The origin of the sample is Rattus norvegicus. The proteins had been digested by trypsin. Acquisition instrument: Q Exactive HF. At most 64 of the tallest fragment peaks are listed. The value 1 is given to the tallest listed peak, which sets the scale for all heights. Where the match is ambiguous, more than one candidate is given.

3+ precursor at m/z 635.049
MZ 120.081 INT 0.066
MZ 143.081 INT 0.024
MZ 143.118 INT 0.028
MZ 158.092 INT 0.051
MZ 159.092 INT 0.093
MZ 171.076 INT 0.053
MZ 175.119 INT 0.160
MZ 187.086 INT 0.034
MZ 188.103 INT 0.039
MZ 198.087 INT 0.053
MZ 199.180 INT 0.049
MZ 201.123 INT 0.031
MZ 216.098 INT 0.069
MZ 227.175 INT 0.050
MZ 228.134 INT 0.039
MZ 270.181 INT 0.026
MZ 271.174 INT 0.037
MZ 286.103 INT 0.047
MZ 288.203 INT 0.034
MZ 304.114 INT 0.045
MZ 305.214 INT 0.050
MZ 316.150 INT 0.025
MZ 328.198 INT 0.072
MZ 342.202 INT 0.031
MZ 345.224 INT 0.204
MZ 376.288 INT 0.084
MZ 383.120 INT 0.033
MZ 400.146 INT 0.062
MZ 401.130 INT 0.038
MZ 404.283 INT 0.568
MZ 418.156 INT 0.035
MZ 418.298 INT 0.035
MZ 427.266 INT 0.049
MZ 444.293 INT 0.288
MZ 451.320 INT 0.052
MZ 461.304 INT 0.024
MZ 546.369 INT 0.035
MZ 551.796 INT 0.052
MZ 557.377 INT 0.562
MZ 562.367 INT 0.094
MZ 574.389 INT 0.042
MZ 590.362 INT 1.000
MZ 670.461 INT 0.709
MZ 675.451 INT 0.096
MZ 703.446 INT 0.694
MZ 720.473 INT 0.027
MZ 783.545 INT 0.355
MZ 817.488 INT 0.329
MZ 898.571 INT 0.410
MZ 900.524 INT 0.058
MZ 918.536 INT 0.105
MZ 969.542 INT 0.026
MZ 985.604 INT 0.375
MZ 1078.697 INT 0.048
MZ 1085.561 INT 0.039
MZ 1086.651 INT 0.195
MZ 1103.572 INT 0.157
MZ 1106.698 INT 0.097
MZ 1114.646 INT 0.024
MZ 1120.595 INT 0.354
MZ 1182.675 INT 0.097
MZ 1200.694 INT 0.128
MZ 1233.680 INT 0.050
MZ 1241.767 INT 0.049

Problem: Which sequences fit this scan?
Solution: [TMTpro]-VWINTSDIILVGLR
Posterior probability: 99%

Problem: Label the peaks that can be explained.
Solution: y1-NH3 (158.092), imm W (159.092), y1 (175.119), internal-NT-CO (188.103), internal-NT-H2O (198.087), internal-II-CO (199.180), internal-NT (216.098), internal-II (227.175), internal-IN (228.134), internal-LVG (270.181), y2-NH3 (271.174), internal-TSD-H2O (286.103), y2 (288.203), internal-TSD (304.114), tag ion (305.214), internal-SDI (316.150), y3-NH3 (328.198), internal-DII (342.202), y3 (345.224), a1 (376.288), b1 (404.283), internal-NTSD (418.156), y4-NH3 (427.266), y4 (444.293), y5 (557.377), a2 (562.367), b2 (590.362), y6 (670.461), a3 (675.451), b3 (703.446), y7 (783.545), b4 (817.488), y8 (898.571), b5-H2O (900.524), b5 (918.536), y9 (985.604), y10 (1086.651), b7-NH3 (1103.572), b7 (1120.595), y11-H2O (1182.675), y11 (1200.694), b8 (1233.680)

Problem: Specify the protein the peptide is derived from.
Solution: Eukaryotic translation initiation factor 4C (Eif1ax, A0A8I6GJ49), residues 69 to 82.

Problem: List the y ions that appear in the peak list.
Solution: y1, y2, y3, y4, y5, y6, y7, y8, y9, y10 and y11.

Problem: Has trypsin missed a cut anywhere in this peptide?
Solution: Count: 0.

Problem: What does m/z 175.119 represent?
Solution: The ion observed at m/z 175.119 is y1. It represents the last residue (R), charge 1+.